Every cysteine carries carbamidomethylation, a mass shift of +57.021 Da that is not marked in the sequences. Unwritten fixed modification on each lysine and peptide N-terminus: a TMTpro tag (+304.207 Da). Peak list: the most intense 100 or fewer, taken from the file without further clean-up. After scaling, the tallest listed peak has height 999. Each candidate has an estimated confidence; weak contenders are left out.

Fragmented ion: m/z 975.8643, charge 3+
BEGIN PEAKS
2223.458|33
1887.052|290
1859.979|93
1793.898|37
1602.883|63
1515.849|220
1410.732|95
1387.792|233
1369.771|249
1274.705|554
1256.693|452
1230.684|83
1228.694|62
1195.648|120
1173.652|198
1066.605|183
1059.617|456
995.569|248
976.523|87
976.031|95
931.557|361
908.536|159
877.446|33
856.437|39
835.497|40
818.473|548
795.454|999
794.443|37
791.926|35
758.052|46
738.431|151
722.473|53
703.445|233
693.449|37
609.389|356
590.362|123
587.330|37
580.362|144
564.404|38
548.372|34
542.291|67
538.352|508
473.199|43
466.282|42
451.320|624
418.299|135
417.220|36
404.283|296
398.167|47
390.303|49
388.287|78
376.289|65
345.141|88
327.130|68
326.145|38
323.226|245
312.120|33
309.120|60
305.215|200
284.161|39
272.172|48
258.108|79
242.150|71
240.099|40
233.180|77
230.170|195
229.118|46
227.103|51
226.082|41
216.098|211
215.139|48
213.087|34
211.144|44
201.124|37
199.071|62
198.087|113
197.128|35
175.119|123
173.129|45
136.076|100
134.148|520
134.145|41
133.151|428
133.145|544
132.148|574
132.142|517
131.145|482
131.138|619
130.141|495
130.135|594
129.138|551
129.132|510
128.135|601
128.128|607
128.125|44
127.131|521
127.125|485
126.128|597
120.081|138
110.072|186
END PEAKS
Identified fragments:
126.128 reporter ion
127.125 reporter ion
127.131 reporter ion
128.125 reporter ion
128.128 reporter ion
128.135 reporter ion
129.132 reporter ion
129.138 reporter ion
130.135 reporter ion
130.141 reporter ion
131.138 reporter ion
131.145 reporter ion
132.142 reporter ion
132.148 reporter ion
133.145 reporter ion
133.151 reporter ion
134.145 reporter ion
134.148 reporter ion
173.129 internal SL-CO
197.128 internal TL-H2O
198.087 internal NT-H2O
201.124 internal SL
215.139 internal TL
216.098 internal NT
229.118 internal LD
240.099 internal QE-H2O
242.150 internal LQ
258.108 internal QE
305.215 intact tag
327.130 internal SQE-H2O
345.141 internal SQE
376.289 a1
404.283 b1
451.320 y1
473.199 internal QSQE
538.352 y2
590.362 b2
609.389 y3
703.445 b3
738.431 y4
795.454 y5
818.473 b4
908.536 y6
931.557 b5
995.569 y7
1059.617 b6
1066.605 y8
1173.652 b7
1195.648 y9
1256.693 b8-H2O
1274.705 b8
1369.771 b9-H2O
1387.792 b9
1410.732 y11
1515.849 b10
1602.883 b11
1859.979 b13
Call: VWLDLQNTLQSQEASLGEASK
Confidence: 99%
Also possible: nothing close
Chemical formula: C116[13C]14H211N29[15N]4O42 | Monoisotopic mass: 2924.5740 Da | Error: -1.0 ppm | Share of listed intensity explained: 84% | Bond coverage: 20 of 20 | Protein: Spectrin beta chain, erythrocytic-like (LOC103067093, A0A9F2WA83) | Protein's organism: Python bivittatus | Observed mass: 2924.571 Da

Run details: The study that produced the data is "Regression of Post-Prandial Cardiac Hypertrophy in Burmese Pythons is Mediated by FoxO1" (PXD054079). In terms of species, the sample is from Python bivittatus. Conditions of this sample: material: heart ventricle tissue; mixed: pooled feeding timepoints (TMT multiplex). Proteolytic enzyme: trypsin. The mass spectrometer was Q Exactive HF-X. Processing: isotope clusters collapsed and converted to charge 1; other peaks left as measured.